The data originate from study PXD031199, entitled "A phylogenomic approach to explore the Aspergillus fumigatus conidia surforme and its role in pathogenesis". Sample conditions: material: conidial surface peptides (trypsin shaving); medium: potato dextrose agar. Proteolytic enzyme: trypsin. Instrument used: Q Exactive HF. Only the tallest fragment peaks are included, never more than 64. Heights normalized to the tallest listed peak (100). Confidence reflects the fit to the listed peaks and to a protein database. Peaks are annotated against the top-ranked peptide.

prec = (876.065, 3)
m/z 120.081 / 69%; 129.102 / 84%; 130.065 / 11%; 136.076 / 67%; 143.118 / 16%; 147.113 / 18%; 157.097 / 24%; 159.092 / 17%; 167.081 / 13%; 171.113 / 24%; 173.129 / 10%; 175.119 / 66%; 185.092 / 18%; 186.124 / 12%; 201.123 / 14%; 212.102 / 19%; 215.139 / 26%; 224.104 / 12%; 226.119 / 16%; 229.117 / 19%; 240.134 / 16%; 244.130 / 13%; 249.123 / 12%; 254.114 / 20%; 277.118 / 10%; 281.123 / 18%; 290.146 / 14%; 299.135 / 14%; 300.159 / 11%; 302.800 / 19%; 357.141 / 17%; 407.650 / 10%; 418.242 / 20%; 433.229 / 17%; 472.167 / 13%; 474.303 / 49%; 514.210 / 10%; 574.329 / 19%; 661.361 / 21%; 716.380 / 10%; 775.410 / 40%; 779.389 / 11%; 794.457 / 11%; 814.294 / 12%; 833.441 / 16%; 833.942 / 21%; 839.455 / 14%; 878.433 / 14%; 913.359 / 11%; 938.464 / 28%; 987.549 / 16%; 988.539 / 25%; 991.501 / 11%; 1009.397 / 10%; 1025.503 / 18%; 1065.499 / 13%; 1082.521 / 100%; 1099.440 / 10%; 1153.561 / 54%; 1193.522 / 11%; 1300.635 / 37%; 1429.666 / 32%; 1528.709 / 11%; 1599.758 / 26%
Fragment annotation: 1082.521 y10, 129.102 GV-CO internal, 120.081 imm. F, 136.076 imm. Y, 175.119 y1, 1153.561 y11, 775.410 y7, 1300.635 y12, 1429.666 y13, 938.464 y8, 1599.758 y15, 171.113 VA internal, 157.097 GV internal, 661.361 y6, 418.242 y3, 229.117 VE internal, 574.329 y5, 212.102 b3, 1025.503 y9, 281.123 b4-H2O, 185.092 PS internal, 357.141 PSGD internal, 143.118 VA-CO internal, 290.146 y2, 201.123 VE-CO internal, 299.135 b4, 167.081 PS-H2O internal, 244.130 KD internal, 472.167 PSGDD internal, 1065.499 y10-NH3, 249.123 EF-CO internal, 814.294 b10, 277.118 EF internal, 1009.397 b12-H2O
Putative IDs:
1. GGPSGDDGGNNVAVEFAGSYNSGVKDR (99%)
Modified residues: none
Molecular formula: C108H164N34O43
Monoisotopic mass: 2625.1692 Da
Intensity explained: 68%
Termini: one end was not made by the enzyme
Order not fixed by the main ion series: G1-P3, G5-N10, N11-V12, A13-V14, G23-V24